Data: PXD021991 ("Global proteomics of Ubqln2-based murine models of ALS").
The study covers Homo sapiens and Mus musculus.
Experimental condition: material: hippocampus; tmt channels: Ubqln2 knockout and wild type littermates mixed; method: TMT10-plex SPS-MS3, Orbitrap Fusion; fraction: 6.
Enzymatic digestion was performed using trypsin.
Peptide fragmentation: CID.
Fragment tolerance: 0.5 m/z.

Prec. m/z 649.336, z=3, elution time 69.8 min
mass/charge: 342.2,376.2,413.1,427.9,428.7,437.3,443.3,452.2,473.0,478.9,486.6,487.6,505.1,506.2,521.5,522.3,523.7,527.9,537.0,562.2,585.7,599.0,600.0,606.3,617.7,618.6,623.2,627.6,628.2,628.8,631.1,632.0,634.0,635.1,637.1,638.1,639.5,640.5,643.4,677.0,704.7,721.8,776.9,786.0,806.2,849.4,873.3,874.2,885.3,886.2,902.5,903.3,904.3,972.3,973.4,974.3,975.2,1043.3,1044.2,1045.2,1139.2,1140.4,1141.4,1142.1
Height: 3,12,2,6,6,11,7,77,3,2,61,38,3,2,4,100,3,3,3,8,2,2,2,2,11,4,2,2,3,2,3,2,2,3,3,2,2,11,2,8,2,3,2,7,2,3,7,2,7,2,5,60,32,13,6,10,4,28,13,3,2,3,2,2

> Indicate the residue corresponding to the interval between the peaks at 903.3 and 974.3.
gap=71.0; residue=alanine (A); residue mass=71.0

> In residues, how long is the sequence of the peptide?
14 amino acid residues.

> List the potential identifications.
* [+229.1629]-EVC[+57.0215]PSAVAPEDGEK[+229.1629] (confidence 99%)

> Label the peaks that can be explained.
m/z 376.2: y1
m/z 505.1: y2
m/z 562.2: y3
m/z 806.2: y5
m/z 903.3: y6
m/z 452.2: y6²⁺
m/z 974.3: y7
m/z 873.3: b6
m/z 437.3: b6²⁺
m/z 972.3: b7
m/z 486.6: b7²⁺
m/z 1043.3: b8
m/z 522.3: b8²⁺
m/z 1140.4: b9
m/z 635.1: b10²⁺
m/z 885.3: y6-H2O
m/z 874.2: b6 iso1
m/z 886.2: y6-H2O iso1
m/z 904.3: y6 iso1
m/z 973.4: b7 iso1
m/z 975.2: y7 iso1
m/z 1044.2: b8 iso1
m/z 1141.4: b9 iso1

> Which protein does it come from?
Autophagy protein 5 (Atg5, Q99J83, Mus musculus), residues 221 to 234.